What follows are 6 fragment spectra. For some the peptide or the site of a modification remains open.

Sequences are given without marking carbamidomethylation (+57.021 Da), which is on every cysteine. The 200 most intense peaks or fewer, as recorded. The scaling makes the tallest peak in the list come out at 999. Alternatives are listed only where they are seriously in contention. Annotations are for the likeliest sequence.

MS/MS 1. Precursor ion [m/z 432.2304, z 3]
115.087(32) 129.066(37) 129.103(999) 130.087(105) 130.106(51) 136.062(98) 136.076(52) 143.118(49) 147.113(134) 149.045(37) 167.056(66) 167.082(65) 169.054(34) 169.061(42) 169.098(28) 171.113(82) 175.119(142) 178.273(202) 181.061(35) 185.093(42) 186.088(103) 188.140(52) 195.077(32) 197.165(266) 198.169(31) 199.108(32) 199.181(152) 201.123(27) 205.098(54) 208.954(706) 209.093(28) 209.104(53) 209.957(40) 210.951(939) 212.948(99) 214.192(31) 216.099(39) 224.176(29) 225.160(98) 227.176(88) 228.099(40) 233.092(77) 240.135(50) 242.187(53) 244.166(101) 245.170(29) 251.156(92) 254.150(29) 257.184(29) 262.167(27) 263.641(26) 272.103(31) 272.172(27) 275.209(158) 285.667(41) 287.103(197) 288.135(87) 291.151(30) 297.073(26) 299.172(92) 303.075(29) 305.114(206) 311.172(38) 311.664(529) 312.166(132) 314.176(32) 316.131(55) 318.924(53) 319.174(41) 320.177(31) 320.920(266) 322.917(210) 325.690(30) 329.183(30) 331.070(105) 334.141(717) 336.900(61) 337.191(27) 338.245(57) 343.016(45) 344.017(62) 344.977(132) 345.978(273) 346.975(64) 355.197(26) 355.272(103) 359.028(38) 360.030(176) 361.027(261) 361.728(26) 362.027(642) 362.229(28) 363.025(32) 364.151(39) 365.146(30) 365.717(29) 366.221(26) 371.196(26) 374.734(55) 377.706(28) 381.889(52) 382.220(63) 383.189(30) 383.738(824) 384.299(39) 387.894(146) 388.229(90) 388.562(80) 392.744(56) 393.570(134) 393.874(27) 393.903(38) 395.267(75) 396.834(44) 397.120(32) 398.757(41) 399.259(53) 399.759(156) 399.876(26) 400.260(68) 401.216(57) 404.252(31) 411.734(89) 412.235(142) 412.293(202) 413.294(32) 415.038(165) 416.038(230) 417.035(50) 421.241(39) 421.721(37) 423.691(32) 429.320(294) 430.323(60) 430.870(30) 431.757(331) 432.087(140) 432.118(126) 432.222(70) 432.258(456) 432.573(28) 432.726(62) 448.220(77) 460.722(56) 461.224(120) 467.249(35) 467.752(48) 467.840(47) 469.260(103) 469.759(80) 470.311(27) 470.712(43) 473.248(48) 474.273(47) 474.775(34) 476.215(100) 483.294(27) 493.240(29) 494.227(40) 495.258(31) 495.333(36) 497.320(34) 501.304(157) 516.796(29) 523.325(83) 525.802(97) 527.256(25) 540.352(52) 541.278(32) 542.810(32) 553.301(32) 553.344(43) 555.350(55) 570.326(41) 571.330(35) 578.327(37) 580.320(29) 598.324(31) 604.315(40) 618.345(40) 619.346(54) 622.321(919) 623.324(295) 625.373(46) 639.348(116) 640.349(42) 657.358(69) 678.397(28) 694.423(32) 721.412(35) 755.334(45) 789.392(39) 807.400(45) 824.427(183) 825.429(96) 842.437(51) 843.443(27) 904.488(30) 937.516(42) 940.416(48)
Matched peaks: nothing assigned
Best candidate: unknown
Observed mass: 1293.669 Da

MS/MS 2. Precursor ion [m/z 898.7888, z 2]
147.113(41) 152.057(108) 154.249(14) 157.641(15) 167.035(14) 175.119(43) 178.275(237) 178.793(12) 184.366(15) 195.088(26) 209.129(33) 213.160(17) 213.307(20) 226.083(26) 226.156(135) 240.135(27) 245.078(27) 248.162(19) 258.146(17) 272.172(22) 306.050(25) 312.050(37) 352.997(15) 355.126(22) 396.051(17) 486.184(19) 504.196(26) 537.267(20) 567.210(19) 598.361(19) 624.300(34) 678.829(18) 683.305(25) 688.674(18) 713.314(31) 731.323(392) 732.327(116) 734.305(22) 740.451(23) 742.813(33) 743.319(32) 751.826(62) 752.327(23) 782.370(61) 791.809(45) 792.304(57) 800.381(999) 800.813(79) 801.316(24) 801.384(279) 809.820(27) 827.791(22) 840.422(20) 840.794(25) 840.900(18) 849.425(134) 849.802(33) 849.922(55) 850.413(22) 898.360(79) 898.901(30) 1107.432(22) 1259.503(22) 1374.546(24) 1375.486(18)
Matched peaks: nothing assigned
Best candidate: no reliable match
Observed mass: 1795.563 Da

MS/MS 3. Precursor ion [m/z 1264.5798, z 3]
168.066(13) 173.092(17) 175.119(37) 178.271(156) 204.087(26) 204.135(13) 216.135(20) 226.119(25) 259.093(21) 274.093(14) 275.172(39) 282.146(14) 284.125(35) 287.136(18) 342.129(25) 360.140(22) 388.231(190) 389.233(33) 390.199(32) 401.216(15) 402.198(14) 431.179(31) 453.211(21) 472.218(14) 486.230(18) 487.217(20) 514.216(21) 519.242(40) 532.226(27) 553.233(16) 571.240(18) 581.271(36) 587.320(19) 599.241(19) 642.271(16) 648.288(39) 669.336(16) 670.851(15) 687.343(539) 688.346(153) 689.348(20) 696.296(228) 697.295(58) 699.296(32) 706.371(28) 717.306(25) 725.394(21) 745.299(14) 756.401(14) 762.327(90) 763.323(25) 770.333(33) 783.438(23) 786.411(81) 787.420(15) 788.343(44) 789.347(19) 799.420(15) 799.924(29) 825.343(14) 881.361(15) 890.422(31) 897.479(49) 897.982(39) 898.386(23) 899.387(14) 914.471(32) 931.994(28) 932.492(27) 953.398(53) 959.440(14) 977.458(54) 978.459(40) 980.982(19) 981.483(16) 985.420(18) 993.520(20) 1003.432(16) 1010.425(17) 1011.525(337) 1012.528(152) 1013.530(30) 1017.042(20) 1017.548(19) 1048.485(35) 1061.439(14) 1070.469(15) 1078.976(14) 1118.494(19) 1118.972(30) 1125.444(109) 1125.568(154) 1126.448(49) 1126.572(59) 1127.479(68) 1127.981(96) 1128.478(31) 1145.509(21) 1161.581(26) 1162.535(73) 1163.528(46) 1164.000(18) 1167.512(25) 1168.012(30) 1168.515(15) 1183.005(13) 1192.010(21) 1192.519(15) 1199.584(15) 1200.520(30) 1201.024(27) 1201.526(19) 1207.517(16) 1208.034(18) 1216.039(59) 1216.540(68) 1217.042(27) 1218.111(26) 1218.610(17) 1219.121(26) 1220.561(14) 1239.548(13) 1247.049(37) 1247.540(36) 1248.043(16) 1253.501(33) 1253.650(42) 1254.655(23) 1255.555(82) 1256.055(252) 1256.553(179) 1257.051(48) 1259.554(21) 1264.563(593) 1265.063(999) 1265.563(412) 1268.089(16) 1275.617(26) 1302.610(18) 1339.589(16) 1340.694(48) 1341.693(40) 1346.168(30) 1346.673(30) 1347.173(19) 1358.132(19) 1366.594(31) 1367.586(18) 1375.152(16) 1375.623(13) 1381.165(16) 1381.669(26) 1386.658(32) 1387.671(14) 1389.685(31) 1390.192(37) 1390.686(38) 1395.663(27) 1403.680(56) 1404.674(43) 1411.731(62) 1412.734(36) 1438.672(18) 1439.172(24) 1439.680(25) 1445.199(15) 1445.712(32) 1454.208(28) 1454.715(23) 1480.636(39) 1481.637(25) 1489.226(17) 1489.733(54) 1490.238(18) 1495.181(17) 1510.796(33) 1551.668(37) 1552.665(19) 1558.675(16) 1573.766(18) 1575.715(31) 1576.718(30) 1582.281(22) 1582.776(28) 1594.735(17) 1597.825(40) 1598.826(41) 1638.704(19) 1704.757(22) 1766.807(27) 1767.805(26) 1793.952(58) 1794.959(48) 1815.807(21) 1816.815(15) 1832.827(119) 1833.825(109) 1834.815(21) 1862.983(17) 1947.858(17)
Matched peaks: b2 (173.092), y1 (175.119), internal SK (216.135), internal PQ (226.119), internal EE (259.093), b3-H2O (284.125), y6-NH3(2+) (287.136), internal TEE-H2O (342.129), internal TEE (360.140), y4 (388.231), y4 M+1 (389.233), internal ASKN (401.216), b4 (431.179), y5-NH3 (486.230), b5-H2O (514.216), b5 (532.226), b6-H2O (571.240), y7-H2O (669.336), y13(2+) (670.851), y7 (687.343), y7 M+1 (688.346), y7 M+2 (689.348), b7-H2O (699.296), y14(2+) (706.371), b7 (717.306), b8-H2O (770.333), y8 (786.411), y8 M+1 (787.420), b8 (788.343), b8 M+1 (789.347), y16(2+) (799.420), y18(2+) (897.479), y18(2+) M+1 (897.982), b9-H2O (898.386), b9-H2O M+1 (899.387), y9 (914.471), y19-H3PO4(2+) (931.994), y19-H3PO4(2+) M+1 (932.492), y19(2+) (980.982), y19(2+) M+1 (981.483), b10-H2O (985.420), y10-H2O (993.520), b10 (1003.432), y10 (1011.525), y10 M+1 (1012.528), y10 M+2 (1013.530), y21-H3PO4(2+) (1017.042), y21-H3PO4(2+) M+1 (1017.548), y11 (1125.568), y11 M+1 (1126.572), y24-H3PO4(2+) (1218.111), y24-H3PO4(2+) M+1 (1218.610), y24-H3PO4(2+) M+2 (1219.121), b13 (1259.554), y25(2+) (1302.610), y13 (1340.694), y13 M+1 (1341.693), y27-H3PO4(2+) (1346.168), y27-H3PO4(2+) M+1 (1346.673), y27-H3PO4(2+) M+2 (1347.173), y26-NH3(2+) (1358.132), y28-H3PO4(2+) (1389.685), y28-H3PO4(2+) M+1 (1390.192), y28-H3PO4(2+) M+2 (1390.686), y14 (1411.731), y14 M+1 (1412.734), y28(2+) (1438.672), y28(2+) M+1 (1439.172), y28(2+) M+2 (1439.680), y30-H3PO4(2+) (1489.226), y30-H3PO4(2+) M+1 (1489.733), y30-H3PO4(2+) M+2 (1490.238), y15 (1510.796), y16 (1597.825), y16 M+1 (1598.826), y18 (1793.952), y18 M+1 (1794.959), y19-H3PO4 (1862.983)
Best candidate: ATEETGQAQSGQANCQGLS[Phospho]PVSVASKNPQVPSDGGVR (prob. 0.99)
Mods: phosphorylation on S19
Formula: C150H248N49O62PS
Backbone bonds with an ion: 22 of 36
Observed mass: 3790.718 Da

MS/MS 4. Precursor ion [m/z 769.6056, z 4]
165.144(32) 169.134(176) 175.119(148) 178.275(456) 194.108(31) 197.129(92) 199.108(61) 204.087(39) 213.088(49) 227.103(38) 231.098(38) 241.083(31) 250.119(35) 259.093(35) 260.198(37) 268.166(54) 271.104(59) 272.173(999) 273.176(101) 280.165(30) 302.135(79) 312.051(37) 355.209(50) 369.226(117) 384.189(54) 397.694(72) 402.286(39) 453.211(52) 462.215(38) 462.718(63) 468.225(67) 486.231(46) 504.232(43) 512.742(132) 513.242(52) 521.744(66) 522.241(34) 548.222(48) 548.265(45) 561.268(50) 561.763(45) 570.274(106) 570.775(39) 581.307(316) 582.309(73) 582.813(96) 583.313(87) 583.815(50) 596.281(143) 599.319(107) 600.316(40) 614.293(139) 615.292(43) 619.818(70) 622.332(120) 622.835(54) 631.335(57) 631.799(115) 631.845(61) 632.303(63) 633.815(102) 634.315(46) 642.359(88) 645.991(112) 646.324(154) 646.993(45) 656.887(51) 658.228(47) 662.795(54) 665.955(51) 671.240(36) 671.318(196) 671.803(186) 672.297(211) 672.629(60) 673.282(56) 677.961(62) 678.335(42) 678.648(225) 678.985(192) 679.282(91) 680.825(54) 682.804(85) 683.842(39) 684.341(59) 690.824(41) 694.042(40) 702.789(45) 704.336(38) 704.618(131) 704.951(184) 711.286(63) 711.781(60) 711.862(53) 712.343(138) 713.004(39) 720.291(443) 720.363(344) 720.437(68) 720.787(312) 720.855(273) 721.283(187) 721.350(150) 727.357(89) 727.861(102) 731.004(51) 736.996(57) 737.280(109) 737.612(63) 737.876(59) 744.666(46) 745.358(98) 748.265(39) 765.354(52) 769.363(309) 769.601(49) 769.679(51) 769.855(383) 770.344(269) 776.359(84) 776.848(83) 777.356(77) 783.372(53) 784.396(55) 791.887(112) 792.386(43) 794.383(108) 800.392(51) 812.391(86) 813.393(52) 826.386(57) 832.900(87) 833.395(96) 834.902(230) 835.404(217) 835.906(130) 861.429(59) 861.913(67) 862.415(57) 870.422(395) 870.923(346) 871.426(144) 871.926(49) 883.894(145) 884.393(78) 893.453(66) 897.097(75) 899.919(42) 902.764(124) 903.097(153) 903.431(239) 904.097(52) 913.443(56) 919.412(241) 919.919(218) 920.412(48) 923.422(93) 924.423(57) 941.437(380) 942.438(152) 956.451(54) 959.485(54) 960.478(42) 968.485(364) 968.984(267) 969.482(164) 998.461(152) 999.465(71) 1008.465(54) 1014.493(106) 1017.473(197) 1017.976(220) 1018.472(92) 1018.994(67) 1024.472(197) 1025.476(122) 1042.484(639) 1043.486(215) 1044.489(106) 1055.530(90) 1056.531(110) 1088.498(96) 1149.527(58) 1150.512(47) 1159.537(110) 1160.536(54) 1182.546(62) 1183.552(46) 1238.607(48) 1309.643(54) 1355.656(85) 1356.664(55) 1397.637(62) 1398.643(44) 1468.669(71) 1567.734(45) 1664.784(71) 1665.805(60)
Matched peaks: internal PV-CO (169.134), y1 (175.119), internal PV (197.129), internal PT (199.108), internal DP (213.088), internal PE (227.103), a2 (231.098), b2-H2O (241.083), b2 (259.093), internal PVA (268.166), y2 (272.173), y2 M+1 (273.176), a3 (302.135), y3-H3PO4 (355.209), b7-H2O(2+) (397.694), b8-H2O(2+) (462.215), b4-H2O (468.225), b4 (486.231), b9-H2O(2+) (512.742), b9-H2O(2+) M+1 (513.242), b9(2+) (521.744), b9(2+) M+1 (522.241), b10-H2O(2+) (561.268), b10-NH3(2+) (561.763), b10(2+) (570.274), b10(2+) M+1 (570.775), y5-H3PO4 (581.307), y5-H3PO4 M+1 (582.309), y10-H3PO4(2+) (582.813), y10-H3PO4(2+) M+1 (583.313), y10-H3PO4(2+) M+2 (583.815), b5-H2O (596.281), b5 (614.293), b5 M+1 (615.292), b11(2+) (619.818), y10(2+) (631.799), y10(2+) M+1 (632.303), b12-H2O(2+) (646.324), y18(3+) (678.648), y18(3+) M+1 (678.985), y5 (679.282), y12-H3PO4(2+) (683.842), y12-H3PO4(2+) M+1 (684.341), y19(3+) (712.343), y13-H3PO4(2+) (727.357), y13-H3PO4(2+) M+1 (727.861), precursor-NH3(4+) (765.354), precursor(4+) (769.601), y13(2+) (776.359), y13(2+) M+1 (776.848), y13(2+) M+2 (777.356), a7 (784.396), b7-H2O (794.383), b7 (812.391), b7 M+1 (813.393), y15-H3PO4(2+) (834.902), y15-H3PO4(2+) M+1 (835.404), y15-H3PO4(2+) M+2 (835.906), y16-H3PO4(2+) (870.422), y16-H3PO4(2+) M+1 (870.923), y16-H3PO4(2+) M+2 (871.426), y16-H3PO4(2+) M+3 (871.926), y15(2+) (883.894), y15(2+) M+1 (884.393), a8 (913.443), y16(2+) (919.412), y16(2+) M+1 (919.919), y16(2+) M+2 (920.412), b8-H2O (923.422), b8-H2O M+1 (924.423), b8 (941.437), b8 M+1 (942.438), y18-H3PO4(2+) (968.485), y18-H3PO4(2+) M+1 (968.984), y18-H3PO4(2+) M+2 (969.482), y18-H2O(2+) (1008.465), a9 (1014.493), y18(2+) (1017.473), y18(2+) M+1 (1017.976), y18(2+) M+2 (1018.472), y19-H3PO4(2+) (1018.994), b9-H2O (1024.472), b9-H2O M+1 (1025.476), b9 (1042.484), b9 M+1 (1043.486), b9 M+2 (1044.489), b11 (1238.607), b12 (1309.643)
Best candidate: EEARQPTETPVASQSSDKPSRDPET[Phospho]PR (prob. 0.90)
Mods: phosphorylation on T25
Formula: C122H200N39O52P
Backbone bonds with an ion: 14 of 26
Observed mass: 3074.393 Da

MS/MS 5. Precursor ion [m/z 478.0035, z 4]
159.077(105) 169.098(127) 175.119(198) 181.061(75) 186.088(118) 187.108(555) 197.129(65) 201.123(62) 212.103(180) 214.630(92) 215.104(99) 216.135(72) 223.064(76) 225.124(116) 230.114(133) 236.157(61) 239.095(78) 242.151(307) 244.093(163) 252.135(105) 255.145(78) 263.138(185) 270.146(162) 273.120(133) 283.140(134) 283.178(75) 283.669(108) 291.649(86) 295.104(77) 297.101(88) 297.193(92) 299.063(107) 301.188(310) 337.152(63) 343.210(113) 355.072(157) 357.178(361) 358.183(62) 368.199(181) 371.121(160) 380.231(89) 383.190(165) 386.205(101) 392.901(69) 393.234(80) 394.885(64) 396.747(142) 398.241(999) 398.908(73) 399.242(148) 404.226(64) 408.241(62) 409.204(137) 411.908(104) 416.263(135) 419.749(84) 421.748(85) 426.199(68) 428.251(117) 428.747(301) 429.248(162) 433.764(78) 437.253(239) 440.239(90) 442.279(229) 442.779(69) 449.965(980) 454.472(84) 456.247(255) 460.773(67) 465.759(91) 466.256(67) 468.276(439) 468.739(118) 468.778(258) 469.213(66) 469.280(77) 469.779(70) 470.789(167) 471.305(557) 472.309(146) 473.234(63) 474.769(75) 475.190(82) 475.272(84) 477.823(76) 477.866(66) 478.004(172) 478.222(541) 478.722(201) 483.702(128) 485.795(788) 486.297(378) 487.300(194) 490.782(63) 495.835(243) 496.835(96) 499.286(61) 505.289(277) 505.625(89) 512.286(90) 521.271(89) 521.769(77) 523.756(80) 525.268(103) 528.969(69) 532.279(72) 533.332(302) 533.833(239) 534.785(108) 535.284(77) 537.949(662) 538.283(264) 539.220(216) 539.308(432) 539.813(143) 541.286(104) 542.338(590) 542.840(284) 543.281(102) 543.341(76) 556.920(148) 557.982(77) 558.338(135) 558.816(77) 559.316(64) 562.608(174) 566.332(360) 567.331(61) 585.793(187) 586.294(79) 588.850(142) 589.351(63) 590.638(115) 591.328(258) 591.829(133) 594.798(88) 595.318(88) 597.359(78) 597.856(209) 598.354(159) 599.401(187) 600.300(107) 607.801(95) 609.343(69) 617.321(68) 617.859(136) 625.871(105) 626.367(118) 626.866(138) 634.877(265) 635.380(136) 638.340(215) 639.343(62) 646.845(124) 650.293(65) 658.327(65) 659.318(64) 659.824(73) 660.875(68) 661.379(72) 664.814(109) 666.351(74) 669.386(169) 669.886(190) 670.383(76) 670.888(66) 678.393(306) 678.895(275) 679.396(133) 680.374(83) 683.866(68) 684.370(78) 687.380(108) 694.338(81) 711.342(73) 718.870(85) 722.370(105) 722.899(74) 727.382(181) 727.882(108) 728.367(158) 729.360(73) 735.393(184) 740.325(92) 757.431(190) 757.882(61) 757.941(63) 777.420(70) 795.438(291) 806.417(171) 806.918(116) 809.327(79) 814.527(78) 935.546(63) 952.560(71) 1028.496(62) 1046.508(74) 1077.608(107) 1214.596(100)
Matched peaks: b2-NH3 (225.124), y4(2+) (236.157), b2 (242.151), internal SGQ (273.120), internal KPA (297.193), b3 (357.178), b3 M+1 (358.183), internal SGQL (386.205), a4 (428.251), y8-H3PO4(2+) (442.279), y8-H3PO4(2+) M+1 (442.779), b4 (456.247), y4 (471.305), y4 M+1 (472.309), precursor(4+) (478.004), y9-H3PO4(2+) (485.795), y9-H3PO4(2+) M+1 (486.297), b5-H2O (525.268), y9(2+) (534.785), y9(2+) M+1 (535.284), y10-H3PO4(2+) (542.338), y10-H3PO4(2+) M+1 (542.840), b5 (543.281), y10-H3PO4(2+) M+2 (543.341), y10(2+) (591.328), y10(2+) M+1 (591.829), y5 (599.401), b6 (600.300), y12-H3PO4(2+) (634.877), y12-H3PO4(2+) M+1 (635.380), y11-NH3(2+) (646.845), y13-H3PO4(2+) (678.393), y13-H3PO4(2+) M+1 (678.895), y13-H3PO4(2+) M+2 (679.396), y12(2+) (683.866), y12(2+) M+1 (684.370), y13-NH3(2+) (718.870), y13(2+) (727.382), y13(2+) M+1 (727.882), y7 (814.527)
Best candidate: LQDVSGQLSS[Phospho]SKKPARK (prob. 0.60) or LQDVSGQLSSS[Phospho]KKPARK (prob. 0.30) or LQDVSGQLS[Phospho]SSKKPARK (prob. 0.05)
Observed mass: 1907.985 Da

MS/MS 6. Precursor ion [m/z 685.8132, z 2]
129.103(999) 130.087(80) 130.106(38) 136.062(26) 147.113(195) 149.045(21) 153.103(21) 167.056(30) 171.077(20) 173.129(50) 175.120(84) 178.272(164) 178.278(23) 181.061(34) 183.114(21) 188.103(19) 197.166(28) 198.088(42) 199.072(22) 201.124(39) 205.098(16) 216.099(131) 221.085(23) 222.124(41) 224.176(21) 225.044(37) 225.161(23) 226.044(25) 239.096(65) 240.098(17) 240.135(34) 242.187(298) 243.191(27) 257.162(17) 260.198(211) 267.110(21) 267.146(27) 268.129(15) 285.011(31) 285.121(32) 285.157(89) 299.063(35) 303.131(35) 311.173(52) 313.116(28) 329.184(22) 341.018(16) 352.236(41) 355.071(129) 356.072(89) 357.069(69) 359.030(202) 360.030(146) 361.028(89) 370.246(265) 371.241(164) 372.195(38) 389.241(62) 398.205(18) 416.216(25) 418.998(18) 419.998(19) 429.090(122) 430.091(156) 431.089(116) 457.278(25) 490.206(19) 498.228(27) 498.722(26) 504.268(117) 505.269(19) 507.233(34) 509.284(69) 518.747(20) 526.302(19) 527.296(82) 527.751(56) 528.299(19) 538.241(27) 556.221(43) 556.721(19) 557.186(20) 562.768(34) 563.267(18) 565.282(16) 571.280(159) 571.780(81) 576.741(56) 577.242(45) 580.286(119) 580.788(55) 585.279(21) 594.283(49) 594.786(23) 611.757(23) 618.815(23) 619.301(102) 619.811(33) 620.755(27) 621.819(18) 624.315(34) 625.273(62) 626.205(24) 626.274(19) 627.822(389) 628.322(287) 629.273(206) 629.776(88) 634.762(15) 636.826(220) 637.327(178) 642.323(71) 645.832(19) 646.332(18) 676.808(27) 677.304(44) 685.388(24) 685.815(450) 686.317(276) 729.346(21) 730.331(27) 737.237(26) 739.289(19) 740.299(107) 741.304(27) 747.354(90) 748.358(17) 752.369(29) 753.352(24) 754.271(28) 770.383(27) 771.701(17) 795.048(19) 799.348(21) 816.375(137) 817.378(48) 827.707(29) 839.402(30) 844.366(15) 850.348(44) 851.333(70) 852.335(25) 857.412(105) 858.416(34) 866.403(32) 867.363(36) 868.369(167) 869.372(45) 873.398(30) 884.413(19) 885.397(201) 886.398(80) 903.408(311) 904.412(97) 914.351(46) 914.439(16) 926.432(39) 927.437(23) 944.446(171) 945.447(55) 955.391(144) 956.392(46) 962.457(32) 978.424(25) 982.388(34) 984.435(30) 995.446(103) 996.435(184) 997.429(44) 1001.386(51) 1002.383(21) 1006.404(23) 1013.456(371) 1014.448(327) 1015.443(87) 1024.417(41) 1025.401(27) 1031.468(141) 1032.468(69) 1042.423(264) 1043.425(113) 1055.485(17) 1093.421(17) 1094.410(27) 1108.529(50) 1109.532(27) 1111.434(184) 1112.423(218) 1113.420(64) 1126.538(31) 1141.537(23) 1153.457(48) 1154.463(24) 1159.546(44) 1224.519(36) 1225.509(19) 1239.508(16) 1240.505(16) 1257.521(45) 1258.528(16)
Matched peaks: nothing assigned
Best candidate: unknown
Observed mass: 1369.612 Da

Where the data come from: Species listed for the study: Saccharomyces cerevisiae and Homo sapiens. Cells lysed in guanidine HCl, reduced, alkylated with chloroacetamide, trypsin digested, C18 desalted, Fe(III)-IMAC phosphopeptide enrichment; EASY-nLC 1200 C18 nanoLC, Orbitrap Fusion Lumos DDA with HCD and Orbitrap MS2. The measurements were made on Orbitrap Fusion Lumos.